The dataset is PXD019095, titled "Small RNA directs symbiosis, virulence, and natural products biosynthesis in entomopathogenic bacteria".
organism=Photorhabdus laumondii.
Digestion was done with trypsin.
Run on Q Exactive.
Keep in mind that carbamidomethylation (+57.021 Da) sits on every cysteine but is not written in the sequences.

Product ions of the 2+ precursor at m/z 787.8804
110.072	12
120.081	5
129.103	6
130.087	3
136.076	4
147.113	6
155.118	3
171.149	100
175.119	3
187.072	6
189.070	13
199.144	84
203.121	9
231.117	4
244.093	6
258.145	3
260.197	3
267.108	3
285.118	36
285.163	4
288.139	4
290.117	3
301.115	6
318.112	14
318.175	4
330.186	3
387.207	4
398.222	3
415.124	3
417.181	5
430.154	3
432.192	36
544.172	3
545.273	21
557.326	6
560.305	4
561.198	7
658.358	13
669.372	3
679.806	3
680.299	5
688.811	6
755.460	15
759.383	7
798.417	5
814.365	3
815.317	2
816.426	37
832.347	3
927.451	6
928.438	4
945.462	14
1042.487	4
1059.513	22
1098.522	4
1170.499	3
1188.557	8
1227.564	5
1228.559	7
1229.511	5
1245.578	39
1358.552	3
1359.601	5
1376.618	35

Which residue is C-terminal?
Glutamate (E).

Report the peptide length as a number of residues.
Number of residues: 14.

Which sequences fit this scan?
#1 VVMGENEGTLIFHE - confident

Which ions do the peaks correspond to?
110.07 imm. H | 120.08 imm. F | 171.15 a2 | 187.07 int GE | 189.07 int MG | 199.14 b2 | 203.12 int VM-CO | 231.12 int VM | 244.09 int EN | 267.11 y2-H2O | 285.12 y2 | 288.14 int VMG | 301.12 int GEN | 318.11 int MGE | 330.19 b3 | 387.21 b4 | 398.22 int IFH | 417.18 int VMGE | 430.15 int GENE | 432.19 y3 | 545.27 y4 | 658.36 y5 | 679.81 y12-H2O^2 | 680.30 y12-NH3^2 | 688.81 y12^2 | 798.42 y7-H2O | 816.43 y7 | 927.45 y8-H2O | 945.46 y8 | 1042.49 y9-NH3 | 1059.51 y9 | 1188.56 y10 | 1227.56 y11-H2O | 1228.56 y11-NH3 | 1245.58 y11 | 1359.60 y12-NH3 | 1376.62 y12

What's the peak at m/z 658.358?
m/z 658.358 is due to y5, that is, the last 5 residues (LIFHE), charge 1+.